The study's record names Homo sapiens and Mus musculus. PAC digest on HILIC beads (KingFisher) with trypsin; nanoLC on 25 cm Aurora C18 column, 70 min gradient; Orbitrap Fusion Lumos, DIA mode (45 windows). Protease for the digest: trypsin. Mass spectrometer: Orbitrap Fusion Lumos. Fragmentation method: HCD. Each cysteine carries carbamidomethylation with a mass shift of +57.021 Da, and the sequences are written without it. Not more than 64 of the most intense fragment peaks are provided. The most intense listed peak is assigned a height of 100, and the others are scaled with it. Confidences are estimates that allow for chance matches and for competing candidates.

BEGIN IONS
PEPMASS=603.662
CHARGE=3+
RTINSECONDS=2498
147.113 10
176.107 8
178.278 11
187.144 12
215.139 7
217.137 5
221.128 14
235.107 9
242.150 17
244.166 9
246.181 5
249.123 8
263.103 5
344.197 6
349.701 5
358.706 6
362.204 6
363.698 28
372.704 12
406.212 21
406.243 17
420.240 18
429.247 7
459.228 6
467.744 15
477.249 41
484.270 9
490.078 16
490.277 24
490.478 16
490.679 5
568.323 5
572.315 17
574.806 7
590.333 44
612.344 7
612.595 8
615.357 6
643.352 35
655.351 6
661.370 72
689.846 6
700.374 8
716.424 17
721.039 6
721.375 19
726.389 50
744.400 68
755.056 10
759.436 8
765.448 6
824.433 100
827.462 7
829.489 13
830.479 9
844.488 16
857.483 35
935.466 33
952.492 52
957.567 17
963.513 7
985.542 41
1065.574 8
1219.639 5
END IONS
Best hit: GRSGTLATLQYALACVK
How sure: very strong
Chemical formula: C78H133N23O24S; Calculated mass: 1807.9615 Da; Share of listed intensity explained: 65%; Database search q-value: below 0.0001; Observed mass: 1807.964 Da
Fragment matches: y1 147.11, internal TL-CO 187.14, internal TL 215.14, internal YA 235.11, internal LQ 242.15, y2 246.18, b8-H2O²⁺ 363.70, b8²⁺ 372.70, y3 406.21, b9-H2O²⁺ 420.24, b9²⁺ 429.25, b5 459.23, y4 477.25, b10-H2O²⁺ 484.27, b6 572.32, b11²⁺ 574.81, y5 590.33, a7 615.36, b7 643.35, y6 661.37, b8 744.40, y7 824.43, a9 829.49, b9 857.48, y8-NH3 935.47, y8 952.49, b10 985.54, y9 1065.57, b12 1219.64